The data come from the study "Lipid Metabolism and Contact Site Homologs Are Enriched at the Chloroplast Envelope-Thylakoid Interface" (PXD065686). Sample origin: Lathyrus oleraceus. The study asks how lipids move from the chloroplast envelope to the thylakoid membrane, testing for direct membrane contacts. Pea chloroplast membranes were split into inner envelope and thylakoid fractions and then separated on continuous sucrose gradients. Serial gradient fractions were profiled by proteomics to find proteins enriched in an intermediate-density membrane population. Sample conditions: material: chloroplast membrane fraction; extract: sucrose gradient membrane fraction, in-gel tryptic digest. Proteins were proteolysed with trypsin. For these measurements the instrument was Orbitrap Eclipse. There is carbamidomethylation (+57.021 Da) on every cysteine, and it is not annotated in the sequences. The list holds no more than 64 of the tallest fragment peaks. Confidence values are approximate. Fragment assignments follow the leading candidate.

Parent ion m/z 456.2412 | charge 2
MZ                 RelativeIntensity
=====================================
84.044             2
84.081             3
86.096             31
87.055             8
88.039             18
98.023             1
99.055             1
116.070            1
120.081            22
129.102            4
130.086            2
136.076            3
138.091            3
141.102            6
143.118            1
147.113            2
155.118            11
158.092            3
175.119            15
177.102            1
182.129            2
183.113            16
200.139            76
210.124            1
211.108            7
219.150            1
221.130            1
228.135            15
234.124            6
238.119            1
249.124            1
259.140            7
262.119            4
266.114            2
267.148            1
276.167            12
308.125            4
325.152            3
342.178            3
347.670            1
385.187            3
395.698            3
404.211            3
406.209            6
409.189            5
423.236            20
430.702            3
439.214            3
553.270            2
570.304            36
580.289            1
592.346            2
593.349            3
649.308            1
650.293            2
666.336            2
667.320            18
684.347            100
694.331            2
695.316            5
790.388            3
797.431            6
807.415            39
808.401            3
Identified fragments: 175.119 y1, 276.167 y2, 423.236 y3, 570.304 y4, 684.347 y5, 797.431 y6, 228.135 b2, 342.178 b3, 158.092 y1-NH3, 259.140 y2-NH3, 406.209 y3-NH3, 666.336 y5-H2O, 667.320 y5-NH3, 210.124 b2-H2O, 211.108 b2-NH3, 325.152 b3-NH3, 87.055 a1, 200.139 a2, 221.130 int FT-CO, 234.124 int NF-CO, 249.124 int FT, 262.119 int NF, 409.189 int NFF, 86.096 imm L/I, 120.081 imm F
First choice: NLNFFTR (confident, 99%)
Calculated mass: 910.4661 Da
Mass error: +1.9 ppm
Intensity explained: 71%
Cleavages seen: 6 of 6
Protein: Uncharacterized protein (KIW84_076220, A0A9D4VXI3)
Residues the ladder does not order: none